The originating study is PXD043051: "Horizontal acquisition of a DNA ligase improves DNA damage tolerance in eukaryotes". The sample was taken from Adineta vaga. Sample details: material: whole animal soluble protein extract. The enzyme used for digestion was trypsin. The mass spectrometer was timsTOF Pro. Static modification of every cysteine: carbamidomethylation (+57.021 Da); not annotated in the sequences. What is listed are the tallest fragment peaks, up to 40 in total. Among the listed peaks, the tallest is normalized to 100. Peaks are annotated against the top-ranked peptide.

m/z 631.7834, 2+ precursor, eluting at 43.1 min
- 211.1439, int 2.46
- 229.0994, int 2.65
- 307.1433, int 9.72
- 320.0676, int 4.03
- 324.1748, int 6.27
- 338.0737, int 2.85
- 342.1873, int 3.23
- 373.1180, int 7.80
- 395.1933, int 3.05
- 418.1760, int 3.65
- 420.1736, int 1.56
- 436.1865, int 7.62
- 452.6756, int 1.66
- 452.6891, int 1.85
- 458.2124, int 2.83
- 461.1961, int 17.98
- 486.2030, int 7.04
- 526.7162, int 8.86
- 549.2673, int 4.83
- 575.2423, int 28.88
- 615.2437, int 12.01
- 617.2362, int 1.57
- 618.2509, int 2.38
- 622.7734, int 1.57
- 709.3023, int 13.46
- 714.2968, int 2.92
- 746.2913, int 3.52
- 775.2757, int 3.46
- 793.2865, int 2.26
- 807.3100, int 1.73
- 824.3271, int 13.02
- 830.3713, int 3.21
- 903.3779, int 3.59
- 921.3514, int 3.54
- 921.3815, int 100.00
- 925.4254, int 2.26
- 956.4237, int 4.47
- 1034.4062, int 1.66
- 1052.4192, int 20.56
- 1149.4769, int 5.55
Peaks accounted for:
b2	211.1439
internal PM	229.0994
y2	307.1433
b3-H2O	324.1748
b3	342.1873
internal PDC	373.1180
y3-H2O	418.1760
y3	436.1865
y7-NH3(2+)	452.6756
y7(2+)	461.1961
internal PDCI	486.2030
y8(2+)	526.7162
y4	549.2673
y9(2+)	575.2423
internal PDCIE	615.2437
parent-H2O(2+)	622.7734
y5	709.3023
b6	714.2968
internal PDCIEC	775.2757
y6-NH3	807.3100
y6	824.3271
y7-H2O	903.3779
y7	921.3815
b8	956.4237
y8-H2O	1034.4062
y8	1052.4192
y9	1149.4769
Candidates:
  LPMPDCIECK 90%
  LPMPDCLECK 10%
Leucine and isoleucine cannot be told apart here.
Modified residues: only the fixed ones
Chemical formula: C52H87N13O17S3
Cleavages seen: 8 of 9
Measured neutral mass: 1261.552 Da
Order taken from the database: C9-K10